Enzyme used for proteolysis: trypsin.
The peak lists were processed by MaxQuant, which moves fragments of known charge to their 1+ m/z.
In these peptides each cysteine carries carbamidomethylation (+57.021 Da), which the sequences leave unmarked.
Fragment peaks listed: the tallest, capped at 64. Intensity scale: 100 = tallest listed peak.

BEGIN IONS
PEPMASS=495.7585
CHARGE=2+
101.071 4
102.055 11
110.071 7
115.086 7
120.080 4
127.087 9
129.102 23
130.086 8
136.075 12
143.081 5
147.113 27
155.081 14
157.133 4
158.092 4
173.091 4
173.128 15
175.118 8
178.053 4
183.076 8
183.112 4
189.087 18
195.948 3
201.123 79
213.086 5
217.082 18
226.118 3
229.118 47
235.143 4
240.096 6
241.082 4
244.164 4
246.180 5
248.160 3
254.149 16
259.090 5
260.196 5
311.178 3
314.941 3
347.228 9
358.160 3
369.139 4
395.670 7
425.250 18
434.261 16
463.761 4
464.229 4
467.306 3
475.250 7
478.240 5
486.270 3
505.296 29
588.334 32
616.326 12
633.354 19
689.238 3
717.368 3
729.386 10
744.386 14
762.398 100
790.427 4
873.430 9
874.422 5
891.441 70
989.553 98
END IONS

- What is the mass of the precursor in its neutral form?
  989.502 Da, which is the difference m/z − 1.00728 multiplied by 2.

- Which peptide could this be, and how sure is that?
  VEEQASSLK
ID confidence: confident, 99%

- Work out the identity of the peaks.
  762.398 (y7) | 201.123 (a2) | 891.441 (y8) | 229.118 (b2) | 505.296 (y5) | 147.113 (y1) | 129.102 (y1-H2O) | 633.354 (y6) | 434.261 (y4) | 744.386 (y7-H2O) | 616.326 (y6-NH3) | 102.055 (imm(E)) | 873.430 (y8-H2O) | 347.228 (y3) | 130.086 (y1-NH3) | 259.090 (internal EE) | 874.422 (y8-NH3) | 260.196 (y2) | 241.082 (internal EE-H2O) | 101.071 (imm(Q)) | 358.160 (b3)

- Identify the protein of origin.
  Protein CMSS1 (LOC107797834, A0A1S4AI04, Nicotiana tabacum), residues 179 to 187.

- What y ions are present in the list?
  y1, y2, y3, y4, y5, y6, y7 and y8.

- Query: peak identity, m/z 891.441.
  Ion y8 is the peak at m/z 891.441: the last 8 residues (EEQASSLK), charge 1+.

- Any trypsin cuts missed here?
  The peptide contains none.